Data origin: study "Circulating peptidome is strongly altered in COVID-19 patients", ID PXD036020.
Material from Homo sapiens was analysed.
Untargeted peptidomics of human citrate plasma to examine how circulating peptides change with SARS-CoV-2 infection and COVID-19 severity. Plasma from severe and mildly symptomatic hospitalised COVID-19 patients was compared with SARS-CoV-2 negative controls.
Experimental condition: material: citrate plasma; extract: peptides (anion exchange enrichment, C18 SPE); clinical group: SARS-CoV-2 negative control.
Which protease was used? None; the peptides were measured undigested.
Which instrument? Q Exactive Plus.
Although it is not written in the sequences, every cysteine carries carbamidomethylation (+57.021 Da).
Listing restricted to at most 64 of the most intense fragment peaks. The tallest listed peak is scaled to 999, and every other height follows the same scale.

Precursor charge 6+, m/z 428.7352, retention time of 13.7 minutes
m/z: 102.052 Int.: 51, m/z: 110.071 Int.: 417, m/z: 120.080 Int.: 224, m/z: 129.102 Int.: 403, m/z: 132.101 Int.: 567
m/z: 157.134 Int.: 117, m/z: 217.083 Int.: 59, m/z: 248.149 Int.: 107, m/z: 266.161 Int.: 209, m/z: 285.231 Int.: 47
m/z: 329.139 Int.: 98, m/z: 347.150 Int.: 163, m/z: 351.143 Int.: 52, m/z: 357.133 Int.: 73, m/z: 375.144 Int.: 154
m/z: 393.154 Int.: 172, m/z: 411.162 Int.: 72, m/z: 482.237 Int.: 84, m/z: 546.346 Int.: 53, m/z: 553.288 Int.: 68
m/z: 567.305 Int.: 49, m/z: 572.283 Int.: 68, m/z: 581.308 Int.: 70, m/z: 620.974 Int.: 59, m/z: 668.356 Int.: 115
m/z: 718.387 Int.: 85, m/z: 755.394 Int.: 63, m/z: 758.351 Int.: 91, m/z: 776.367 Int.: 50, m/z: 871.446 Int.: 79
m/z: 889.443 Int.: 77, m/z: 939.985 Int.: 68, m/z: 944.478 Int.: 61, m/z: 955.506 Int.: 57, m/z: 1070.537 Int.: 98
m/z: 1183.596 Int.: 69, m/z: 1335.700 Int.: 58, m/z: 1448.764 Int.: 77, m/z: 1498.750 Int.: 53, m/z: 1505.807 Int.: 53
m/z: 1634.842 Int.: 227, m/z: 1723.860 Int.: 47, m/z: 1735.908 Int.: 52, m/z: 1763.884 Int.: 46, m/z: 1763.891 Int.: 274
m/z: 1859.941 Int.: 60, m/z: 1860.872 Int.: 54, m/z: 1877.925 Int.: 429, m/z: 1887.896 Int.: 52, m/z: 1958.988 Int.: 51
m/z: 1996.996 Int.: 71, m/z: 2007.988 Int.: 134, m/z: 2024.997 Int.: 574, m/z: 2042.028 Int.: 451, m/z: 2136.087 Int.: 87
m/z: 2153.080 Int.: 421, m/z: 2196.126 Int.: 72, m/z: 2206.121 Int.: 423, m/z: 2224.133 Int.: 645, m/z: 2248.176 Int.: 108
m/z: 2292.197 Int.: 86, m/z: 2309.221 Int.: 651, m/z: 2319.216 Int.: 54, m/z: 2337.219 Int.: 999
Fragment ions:
- Imm-H, 110.071
- Imm-F, 120.080
- y1, 132.101
- int. SE, 217.083
- b2-18, 248.149
- b2, 266.161
- b4, 482.237
- b5, 581.308
- b11^2, 668.356
- b11, 1335.700
- b12, 1448.764
- b13, 1505.807
- b14, 1634.842
- b15, 1763.884
- b16-18, 1859.941
- b16-17, 1860.872
- b16, 1877.925
- a17, 1996.996
- b17-17, 2007.988
- b17, 2024.997
- b18-17, 2136.087
- b18, 2153.080
- a19, 2196.126
- b19-18, 2206.121
- b19, 2224.133
- a20, 2309.221
- b20-18, 2319.216
- b20, 2337.219
Ranked matches:
  HKSEVAHRFKDLGEENFKALVL 0.98
Chemical formula: C116H183N33O33; Calculated monoisotopic mass: 2566.3656 Da; Precursor mass error: +0.8 ppm; Share of listed intensity explained: 66%; Protein match: Albumin (ALB, P02768); Protein positions: 27-48